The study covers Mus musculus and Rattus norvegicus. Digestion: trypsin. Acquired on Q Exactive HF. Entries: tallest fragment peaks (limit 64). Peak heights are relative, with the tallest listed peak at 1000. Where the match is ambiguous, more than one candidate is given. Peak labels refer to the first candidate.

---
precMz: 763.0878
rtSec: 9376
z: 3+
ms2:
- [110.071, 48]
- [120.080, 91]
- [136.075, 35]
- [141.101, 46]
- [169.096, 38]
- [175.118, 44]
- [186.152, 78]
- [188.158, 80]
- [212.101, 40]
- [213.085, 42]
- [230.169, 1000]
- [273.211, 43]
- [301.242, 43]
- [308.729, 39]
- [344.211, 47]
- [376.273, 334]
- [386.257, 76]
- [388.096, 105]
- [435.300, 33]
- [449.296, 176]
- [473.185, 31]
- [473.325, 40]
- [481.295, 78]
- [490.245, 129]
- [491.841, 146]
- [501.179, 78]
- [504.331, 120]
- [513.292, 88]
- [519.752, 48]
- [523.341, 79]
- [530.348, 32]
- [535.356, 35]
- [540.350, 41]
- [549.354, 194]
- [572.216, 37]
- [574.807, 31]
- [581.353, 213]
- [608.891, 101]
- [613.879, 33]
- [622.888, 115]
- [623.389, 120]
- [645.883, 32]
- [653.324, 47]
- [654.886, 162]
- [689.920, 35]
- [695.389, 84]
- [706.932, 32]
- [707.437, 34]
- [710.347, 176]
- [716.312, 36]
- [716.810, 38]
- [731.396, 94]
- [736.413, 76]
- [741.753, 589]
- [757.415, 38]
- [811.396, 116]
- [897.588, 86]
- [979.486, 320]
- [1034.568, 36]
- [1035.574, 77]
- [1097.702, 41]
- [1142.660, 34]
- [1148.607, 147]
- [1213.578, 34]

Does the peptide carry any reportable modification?
Yes, it bears a TMT 6/10/11-plex tag on the N-terminus, oxidation on M1, a TMT 6/10/11-plex tag on K2, methylthio (MMTS) blocking on C12 and a TMT 6/10/11-plex tag on K14.

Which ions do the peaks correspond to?
120.08  immonium F
230.17  whole tag
376.27  y1
481.30  b4^2
490.25  y7^2
504.33  y2
581.35  b6^2
645.88  b7-H2O^2
653.32  y3
654.89  b7^2
710.35  y4
741.75  precursor-CH4SO^3
757.42  precursor-NH3^3
811.40  y5
897.59  b4-CH4SO
979.49  y7
1097.70  b6-CH4SO
1213.58  y9

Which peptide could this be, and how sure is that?
(tmt)-M(ox)K(tmt)LNISFPATGC(mmts)QK(tmt)
Reliability: 0.99

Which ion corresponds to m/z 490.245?
The signal at m/z 490.245 is annotated y7^2: the last 7 residues (PATGCQK), charge 2+.